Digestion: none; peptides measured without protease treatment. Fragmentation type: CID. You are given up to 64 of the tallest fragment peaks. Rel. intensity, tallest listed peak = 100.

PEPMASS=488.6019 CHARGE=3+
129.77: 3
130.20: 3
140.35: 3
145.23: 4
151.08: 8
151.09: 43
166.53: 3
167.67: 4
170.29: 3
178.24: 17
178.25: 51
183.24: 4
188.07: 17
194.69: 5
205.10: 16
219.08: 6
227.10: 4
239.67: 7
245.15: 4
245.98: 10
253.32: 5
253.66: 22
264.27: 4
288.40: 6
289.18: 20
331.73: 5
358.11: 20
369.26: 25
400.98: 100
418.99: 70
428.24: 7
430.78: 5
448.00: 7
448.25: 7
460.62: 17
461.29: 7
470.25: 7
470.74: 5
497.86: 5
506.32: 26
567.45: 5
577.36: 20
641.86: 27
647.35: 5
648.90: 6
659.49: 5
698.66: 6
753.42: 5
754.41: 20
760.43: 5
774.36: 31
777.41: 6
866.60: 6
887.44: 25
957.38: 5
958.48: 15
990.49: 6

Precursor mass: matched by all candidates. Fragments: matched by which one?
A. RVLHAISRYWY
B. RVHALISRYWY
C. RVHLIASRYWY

A, sequence RVLHAISRYWY. Matches among the b and y ions: 9 for A, 5 for B and 5 for C.

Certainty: 99%
Fragment matches:
* 245.15 = b(4)-NH3^2
* 253.66 = b(4)^2
* 289.18 = b(5)^2
* 369.26 = b(3)
* 506.32 = b(4)
* 577.36 = b(5)
* 641.86 = b(10)^2
* 774.36 = y(5)
* 887.44 = y(6)
* 958.48 = y(7)